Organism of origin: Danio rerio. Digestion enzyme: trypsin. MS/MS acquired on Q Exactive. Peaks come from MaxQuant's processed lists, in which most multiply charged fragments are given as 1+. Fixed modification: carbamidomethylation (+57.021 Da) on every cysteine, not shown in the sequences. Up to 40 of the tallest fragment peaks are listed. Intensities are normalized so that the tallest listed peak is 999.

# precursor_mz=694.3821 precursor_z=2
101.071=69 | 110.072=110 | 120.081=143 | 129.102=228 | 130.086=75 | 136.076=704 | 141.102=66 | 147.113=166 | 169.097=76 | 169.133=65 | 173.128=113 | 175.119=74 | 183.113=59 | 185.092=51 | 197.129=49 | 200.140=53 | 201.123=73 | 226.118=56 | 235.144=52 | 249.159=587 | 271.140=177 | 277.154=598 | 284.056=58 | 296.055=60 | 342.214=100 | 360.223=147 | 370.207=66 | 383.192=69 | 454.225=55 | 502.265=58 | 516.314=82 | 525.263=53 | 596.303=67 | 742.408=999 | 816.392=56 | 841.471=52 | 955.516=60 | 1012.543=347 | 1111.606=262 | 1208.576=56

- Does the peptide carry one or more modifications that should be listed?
  No, there is none to report.

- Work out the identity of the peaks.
  129.102 -> y1-H2O; 130.086 -> y1-NH3; 136.076 -> Y immonium; 147.113 -> y1; 169.133 -> int. VP-CO; 197.129 -> int. VP; 200.140 -> y2-H2O; 201.123 -> y2-NH3; 249.159 -> a2; 271.140 -> int. VGN; 277.154 -> b2; 342.214 -> y4-H2O; 360.223 -> y4; 370.207 -> int. VGNV; 383.192 -> int. VPEG; 516.314 -> y6; 525.263 -> int. PEGVAA; 742.408 -> y8; 841.471 -> y9; 955.516 -> y10; 1012.543 -> y11; 1111.606 -> y12

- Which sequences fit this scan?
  {"IYVGNVPEGVAAAK": 0.99}

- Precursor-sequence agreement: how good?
  Theory gives m/z 694.3826; the error is then -0.8 ppm.

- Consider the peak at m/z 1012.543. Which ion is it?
  You are looking at y11 at m/z 1012.543, which corresponds to the last 11 residues (GNVPEGVAAAK), charge 1+.

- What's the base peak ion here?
  Peak at m/z 742.408, assigned y8: the last 8 residues (PEGVAAAK), charge 1+.

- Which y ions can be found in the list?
  y1, y4, y6, y8, y9, y10, y11 and y12.